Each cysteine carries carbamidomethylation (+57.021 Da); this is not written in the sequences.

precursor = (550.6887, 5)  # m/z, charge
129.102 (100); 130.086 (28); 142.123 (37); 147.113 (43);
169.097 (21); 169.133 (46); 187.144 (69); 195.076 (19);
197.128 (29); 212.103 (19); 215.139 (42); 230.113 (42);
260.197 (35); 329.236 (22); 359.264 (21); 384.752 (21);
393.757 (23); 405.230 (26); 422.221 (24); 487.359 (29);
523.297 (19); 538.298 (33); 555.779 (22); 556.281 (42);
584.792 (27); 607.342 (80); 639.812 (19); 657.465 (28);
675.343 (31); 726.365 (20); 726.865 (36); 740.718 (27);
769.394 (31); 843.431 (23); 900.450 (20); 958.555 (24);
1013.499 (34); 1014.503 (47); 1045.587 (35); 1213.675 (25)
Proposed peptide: LTQTSGQSTHTHKEPASGDEGIKVLK - 0.90
Modifications: none
Chemical formula: C116H193N35O42
Theoretical neutral mass: 2748.4042 Da
Precursor mass error: +1.0 ppm
Intensity explained: 62%
Backbone bonds with an ion: 11 of 25
Protein: Proliferation marker protein Ki-67 (MKI67, P46013)
Taxon: Homo sapiens
Neutral mass: 2748.407 Da
Fragment assignments: y1-18 (129.102), y1-17 (130.086), y1 (147.113), int. PA (169.097), a2 (187.144), b2-18 (197.128), int. TQ-18 (212.103), b2 (215.139), int. TQ (230.113), y2 (260.197), y6^2+ (329.236), y3 (359.264), y7-18^2+ (384.752), y7^2+ (393.757), y12^3+ (405.230), y4 (487.359), y10^2+ (523.297), y12^2+ (607.342), y6 (657.465), y22^3+ (769.394), y9 (958.555), y10 (1045.587), y12 (1213.675)

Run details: The sample was prepared from Homo sapiens. Sample conditions: clinical group: histologically normal; time: fetal; material: testis; extract: basic reversed-phase peptide fractionation; method: basic reversed-phase fractionation, LTQ Orbitrap Elite; fraction: 23. Peptides were generated by digestion with trypsin. Tandem mass spectra were obtained by HCD.